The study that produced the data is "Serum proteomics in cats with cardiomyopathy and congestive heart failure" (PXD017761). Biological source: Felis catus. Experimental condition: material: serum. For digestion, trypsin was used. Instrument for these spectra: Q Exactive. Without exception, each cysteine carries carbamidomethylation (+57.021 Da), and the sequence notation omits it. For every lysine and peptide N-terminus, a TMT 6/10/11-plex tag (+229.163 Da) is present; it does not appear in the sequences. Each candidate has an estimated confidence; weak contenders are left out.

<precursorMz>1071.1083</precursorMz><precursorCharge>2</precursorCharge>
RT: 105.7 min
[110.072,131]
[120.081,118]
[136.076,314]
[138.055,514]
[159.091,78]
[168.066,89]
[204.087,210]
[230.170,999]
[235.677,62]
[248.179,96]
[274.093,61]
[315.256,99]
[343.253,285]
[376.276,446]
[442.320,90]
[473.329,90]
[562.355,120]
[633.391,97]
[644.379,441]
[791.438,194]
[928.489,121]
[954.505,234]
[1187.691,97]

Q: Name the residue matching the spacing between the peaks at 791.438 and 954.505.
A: It works out to 163.067, which fits tyrosine (Y) (residue mass 163.063).

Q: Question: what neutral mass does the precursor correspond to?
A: 2140.202 Da, i.e. (m/z − 1.00728) × 2.

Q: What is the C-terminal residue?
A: K, lysine.

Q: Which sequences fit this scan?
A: LVSDFYPSGLTVAWK (99%)

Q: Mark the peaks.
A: [(376.276, "y1"), (562.355, "y2"), (633.391, "y3"), (1187.691, "y9"), (343.253, "b1"), (442.320, "b2"), (644.379, "b4"), (791.438, "b5"), (954.505, "b6"), (315.256, "a1"), (120.081, "Imm-F"), (136.076, "Imm-Y"), (159.091, "Imm-W"), (230.170, "intact tag")]